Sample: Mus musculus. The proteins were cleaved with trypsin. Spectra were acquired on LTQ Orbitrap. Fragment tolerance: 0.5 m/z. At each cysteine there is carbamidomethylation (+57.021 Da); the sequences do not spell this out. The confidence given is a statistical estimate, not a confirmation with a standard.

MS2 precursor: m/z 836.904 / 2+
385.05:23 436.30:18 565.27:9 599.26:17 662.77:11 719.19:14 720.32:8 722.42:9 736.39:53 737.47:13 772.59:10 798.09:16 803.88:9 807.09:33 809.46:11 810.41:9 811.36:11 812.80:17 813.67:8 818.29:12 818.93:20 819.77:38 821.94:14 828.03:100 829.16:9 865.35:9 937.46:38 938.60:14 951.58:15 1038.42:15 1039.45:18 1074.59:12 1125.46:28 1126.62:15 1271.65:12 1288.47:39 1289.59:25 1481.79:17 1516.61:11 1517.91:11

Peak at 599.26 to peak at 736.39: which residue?
gap=137.13; residue=histidine (H); residue mass=137.06

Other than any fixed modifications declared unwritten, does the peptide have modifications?
Yes, it carries acetylation on the N-terminus.

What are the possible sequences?
(ac)-SVRYSSSKHYSSSR
Match confidence: secure

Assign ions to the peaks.
436.30: y4 | 599.26: y5 | 736.39: y6 | 951.58: y8 | 1038.42: y9 | 1125.46: y10 | 1288.47: y11 | 772.59: y13^2 | 385.05: b3 | 722.42: b6 | 809.46: b7 | 937.46: b8 | 1074.59: b9 | 662.77: b11^2 | 1481.79: b13-NH3 | 828.03: parent-H2O^2 | 737.47: y6 iso1 | 938.60: b8 iso1 | 1126.62: y10 iso1 | 1289.59: y11 iso1

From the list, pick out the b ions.
b3, b6, b7, b8, b9 and b11.

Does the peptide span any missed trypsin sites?
2, C-terminal to R3 and K8.